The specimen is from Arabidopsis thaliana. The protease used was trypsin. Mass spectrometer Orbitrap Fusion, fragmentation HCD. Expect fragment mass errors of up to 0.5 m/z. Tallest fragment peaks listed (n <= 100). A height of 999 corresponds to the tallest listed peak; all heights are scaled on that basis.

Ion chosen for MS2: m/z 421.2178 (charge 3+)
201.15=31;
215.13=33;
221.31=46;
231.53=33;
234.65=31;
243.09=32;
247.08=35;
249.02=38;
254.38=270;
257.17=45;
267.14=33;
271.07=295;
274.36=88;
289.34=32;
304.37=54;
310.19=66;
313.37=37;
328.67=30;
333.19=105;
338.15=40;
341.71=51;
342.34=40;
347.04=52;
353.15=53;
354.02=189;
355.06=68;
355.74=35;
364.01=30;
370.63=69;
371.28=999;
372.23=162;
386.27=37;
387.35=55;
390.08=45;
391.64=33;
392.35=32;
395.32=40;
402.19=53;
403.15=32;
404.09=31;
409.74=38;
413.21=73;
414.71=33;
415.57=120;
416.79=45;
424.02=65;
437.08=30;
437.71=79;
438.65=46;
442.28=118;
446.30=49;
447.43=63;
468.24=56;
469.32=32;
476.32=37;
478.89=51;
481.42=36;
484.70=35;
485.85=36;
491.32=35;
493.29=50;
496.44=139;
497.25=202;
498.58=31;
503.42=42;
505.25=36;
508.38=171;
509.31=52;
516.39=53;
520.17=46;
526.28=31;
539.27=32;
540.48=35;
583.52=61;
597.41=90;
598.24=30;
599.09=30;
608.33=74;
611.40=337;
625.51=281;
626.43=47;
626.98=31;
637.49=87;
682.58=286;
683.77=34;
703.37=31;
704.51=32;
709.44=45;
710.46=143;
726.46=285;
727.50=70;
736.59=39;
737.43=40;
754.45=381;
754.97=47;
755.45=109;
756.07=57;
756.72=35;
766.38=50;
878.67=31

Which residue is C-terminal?
Arginine [R].

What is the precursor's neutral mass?
Result 1260.632 Da; calc: (m/z − 1.00728) × 3.

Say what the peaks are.
271.07 [b2], 274.36 [y2], 371.28 [y3], 372.23 [y3+i], 415.57 [p-H2O(3+)], 496.44 [b4 or y8(2+)], 508.38 [y4], 509.31 [y4+i], 625.51 [b5], 626.43 [b5+i], 637.49 [y5], 754.45 [b6]

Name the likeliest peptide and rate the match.
NRPQEEHPVR
Est. probability: 99%

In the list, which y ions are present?
y2, y3, y4 and y5.

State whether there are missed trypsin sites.
No missed sites.

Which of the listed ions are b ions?
b2, b5 and b6.